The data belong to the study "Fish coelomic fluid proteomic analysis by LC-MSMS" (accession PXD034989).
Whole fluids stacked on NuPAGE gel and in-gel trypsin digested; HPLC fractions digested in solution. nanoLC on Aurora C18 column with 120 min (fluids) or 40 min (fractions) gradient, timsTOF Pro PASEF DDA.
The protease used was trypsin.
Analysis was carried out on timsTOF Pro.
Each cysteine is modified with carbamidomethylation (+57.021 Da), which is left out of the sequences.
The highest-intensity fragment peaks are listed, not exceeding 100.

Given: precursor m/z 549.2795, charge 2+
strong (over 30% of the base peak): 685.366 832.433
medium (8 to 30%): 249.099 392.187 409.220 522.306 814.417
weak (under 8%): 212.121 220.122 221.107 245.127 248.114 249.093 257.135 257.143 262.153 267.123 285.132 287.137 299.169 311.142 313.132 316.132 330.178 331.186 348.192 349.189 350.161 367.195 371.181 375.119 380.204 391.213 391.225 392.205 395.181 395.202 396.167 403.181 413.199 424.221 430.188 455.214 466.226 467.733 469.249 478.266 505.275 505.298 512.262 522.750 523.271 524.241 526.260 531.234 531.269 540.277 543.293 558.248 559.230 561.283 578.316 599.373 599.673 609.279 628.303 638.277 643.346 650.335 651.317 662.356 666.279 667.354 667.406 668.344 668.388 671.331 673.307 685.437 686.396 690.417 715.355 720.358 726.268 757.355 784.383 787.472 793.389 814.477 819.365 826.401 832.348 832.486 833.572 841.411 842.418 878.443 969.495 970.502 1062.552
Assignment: QHFYLFSR
ID confidence: firm, 99%
Alternative assignments: n/a
Formula: C53H72N14O12
Calculated monoisotopic mass: 1096.5454 Da
Bonds covered: 6 of 7
Fragment assignments:
* 245.127 = y2-NH3
* 248.114 = b2-H2O
* 249.099 = b2-NH3
* 262.153 = y2
* 348.192 = int LFS
* 391.213 = y3-H2O
* 392.187 = y3-NH3
* 395.181 = b3-H2O
* 396.167 = b3-NH3
* 409.220 = y3
* 413.199 = b3
* 424.221 = int FYL
* 505.275 = y4-NH3
* 522.306 = y4
* 540.277 = p-H2O++
* 558.248 = b4-H2O
* 559.230 = b4-NH3
* 561.283 = int HFYL
* 667.354 = y5-H2O
* 668.344 = y5-NH3
* 671.331 = b5-H2O
* 685.366 = y5
* 814.417 = y6-H2O
* 832.433 = y6
* 969.495 = y7